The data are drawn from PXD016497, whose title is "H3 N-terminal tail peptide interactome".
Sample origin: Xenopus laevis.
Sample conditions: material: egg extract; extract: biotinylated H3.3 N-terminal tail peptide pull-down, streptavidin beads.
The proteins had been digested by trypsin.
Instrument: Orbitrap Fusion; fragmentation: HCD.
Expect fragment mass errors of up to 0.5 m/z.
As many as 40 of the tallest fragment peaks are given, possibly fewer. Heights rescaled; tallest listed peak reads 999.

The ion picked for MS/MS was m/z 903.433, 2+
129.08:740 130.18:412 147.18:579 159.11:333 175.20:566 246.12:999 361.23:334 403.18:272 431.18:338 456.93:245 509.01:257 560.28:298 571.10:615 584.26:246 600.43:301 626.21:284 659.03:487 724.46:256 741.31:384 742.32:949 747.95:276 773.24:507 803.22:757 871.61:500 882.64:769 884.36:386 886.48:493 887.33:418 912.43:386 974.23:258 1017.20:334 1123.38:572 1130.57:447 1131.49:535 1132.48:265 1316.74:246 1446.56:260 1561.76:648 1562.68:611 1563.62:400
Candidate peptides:
  AGVRGGQDQFNWEDVK 99%
Share of listed intensity explained: 30% | Cleavages seen: 9 of 15 | Neutral mass: 1804.851 Da
Matched peaks:
129.08 740 b2
130.18 412 n/a
147.18 579 y1
159.11 333 imm. W
175.20 566 n/a
246.12 999 y2
361.23 334 y3
403.18 272 n/a
431.18 338 n/a
456.93 245 n/a
509.01 257 b10^2
560.28 298 n/a
571.10 615 n/a
584.26 246 n/a
600.43 301 n/a
626.21 284 b7
659.03 487 b12^2
724.46 256 b8-NH3
741.31 384 b8
742.32 949 n/a
747.95 276 n/a
773.24 507 n/a
803.22 757 n/a
871.61 500 n/a
882.64 769 n/a
884.36 386 n/a
886.48 493 n/a
887.33 418 n/a
912.43 386 n/a
974.23 258 n/a
1017.20 334 n/a
1123.38 572 n/a
1130.57 447 b11
1131.49 535 n/a
1132.48 265 n/a
1316.74 246 b12
1446.56 260 n/a
1561.76 648 n/a
1562.68 611 n/a
1563.62 400 n/a